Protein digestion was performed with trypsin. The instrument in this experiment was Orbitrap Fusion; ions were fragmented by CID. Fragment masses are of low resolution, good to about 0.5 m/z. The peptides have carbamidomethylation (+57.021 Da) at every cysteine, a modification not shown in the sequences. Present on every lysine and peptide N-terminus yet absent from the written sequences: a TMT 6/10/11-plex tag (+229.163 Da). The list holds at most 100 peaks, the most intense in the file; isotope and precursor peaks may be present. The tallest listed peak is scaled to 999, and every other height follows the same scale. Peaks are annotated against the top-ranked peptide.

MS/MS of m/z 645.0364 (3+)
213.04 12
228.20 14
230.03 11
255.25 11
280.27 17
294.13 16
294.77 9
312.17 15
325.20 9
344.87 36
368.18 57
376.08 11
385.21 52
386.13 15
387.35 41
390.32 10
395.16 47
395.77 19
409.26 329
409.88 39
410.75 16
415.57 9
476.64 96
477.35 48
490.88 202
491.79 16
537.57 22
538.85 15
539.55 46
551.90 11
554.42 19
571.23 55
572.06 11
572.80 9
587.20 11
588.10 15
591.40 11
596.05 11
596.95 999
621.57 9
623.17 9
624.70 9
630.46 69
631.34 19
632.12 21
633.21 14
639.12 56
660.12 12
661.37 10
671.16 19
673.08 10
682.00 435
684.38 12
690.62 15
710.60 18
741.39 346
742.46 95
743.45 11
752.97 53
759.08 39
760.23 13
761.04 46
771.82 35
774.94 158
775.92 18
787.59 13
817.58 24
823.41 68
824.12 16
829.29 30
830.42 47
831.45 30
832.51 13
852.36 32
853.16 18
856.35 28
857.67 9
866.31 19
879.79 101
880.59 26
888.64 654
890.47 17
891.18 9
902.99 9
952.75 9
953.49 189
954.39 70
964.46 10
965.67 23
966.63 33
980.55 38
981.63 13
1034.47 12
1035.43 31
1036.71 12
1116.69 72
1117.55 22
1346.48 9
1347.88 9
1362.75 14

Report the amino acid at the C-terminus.
That is arginine (R).

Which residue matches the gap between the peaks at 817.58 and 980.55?
Difference 162.97, in line with tyrosine (Y) (residue mass 163.06).

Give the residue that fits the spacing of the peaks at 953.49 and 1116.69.
Measured gap 163.20 versus residue mass 163.06: a match to tyrosine (Y).

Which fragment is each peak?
{"385.21": "y3", "571.23": "y4", "741.39": "y6", "856.35": "y7", "953.49": "y8", "477.35": "y8++", "1116.69": "y9", "344.87": "b2++", "817.58": "b3", "409.26": "b3++", "980.55": "b4", "490.88": "b4++", "596.95": "b6++", "682.00": "b8++", "774.94": "b9++", "823.41": "b10++", "879.79": "b11++", "368.18": "y3-NH3", "639.12": "prec-H2O+++", "386.13": "y3 iso1", "572.06": "y4 iso1", "742.46": "y6 iso1", "954.39": "y8 iso1", "981.63": "b4 iso1", "1117.55": "y9 iso1"}

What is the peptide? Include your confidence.
- KTEYPDVAWPLR | very high, 99%

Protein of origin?
Receptor-interacting serine/threonine-protein kinase 2 (RIPK2, O43353), residues 110 to 121.

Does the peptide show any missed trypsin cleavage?
1, located after K1.

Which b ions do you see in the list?
b2, b3, b4, b6, b8, b9, b10 and b11.